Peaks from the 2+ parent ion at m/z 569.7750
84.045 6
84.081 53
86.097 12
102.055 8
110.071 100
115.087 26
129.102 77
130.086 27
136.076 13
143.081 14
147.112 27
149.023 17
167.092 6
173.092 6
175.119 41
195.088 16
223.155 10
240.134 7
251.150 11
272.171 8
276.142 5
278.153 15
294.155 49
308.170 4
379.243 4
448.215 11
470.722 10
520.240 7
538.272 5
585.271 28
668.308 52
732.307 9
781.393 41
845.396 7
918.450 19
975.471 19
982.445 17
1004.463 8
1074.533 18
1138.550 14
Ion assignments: 86.097 = imm L/I | 110.071 = imm H | 129.102 = a2 | 167.092 = GH-CO internal | 175.119 = y1 | 195.088 = GH internal | 223.155 = HL-CO internal | 251.150 = HL internal | 276.142 = b3-H2O | 294.155 = b3 | 308.170 = GHL internal | 448.215 = y4 | 520.240 = y9^2 | 585.271 = y5 | 668.308 = y6-CH4SO | 732.307 = y6 | 781.393 = y7-CH4SO | 845.396 = y7 | 918.450 = y8-CH4SO | 975.471 = y9-CH4SO | 982.445 = y8
Suggested sequence: VGHLM[Oxidation]HGTDR (99%)
PTMs: oxidation on M5
Share of listed intensity explained: 65%
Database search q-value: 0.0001
Protein match: Transmembrane protein 208 (A0A3Q0KQL0)
Precursor neutral mass: 1137.535 Da

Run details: The sample analysed here came from Schistosoma mansoni. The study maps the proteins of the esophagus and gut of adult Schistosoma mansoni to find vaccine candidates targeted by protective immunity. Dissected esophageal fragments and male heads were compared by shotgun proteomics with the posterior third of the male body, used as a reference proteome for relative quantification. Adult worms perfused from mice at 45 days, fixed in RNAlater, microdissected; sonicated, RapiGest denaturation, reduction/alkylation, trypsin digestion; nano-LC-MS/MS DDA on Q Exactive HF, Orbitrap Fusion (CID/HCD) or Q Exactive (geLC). Recorded for this sample: material: male head; time: adult, 45 days after mouse infection; sex: male. The protease used was trypsin.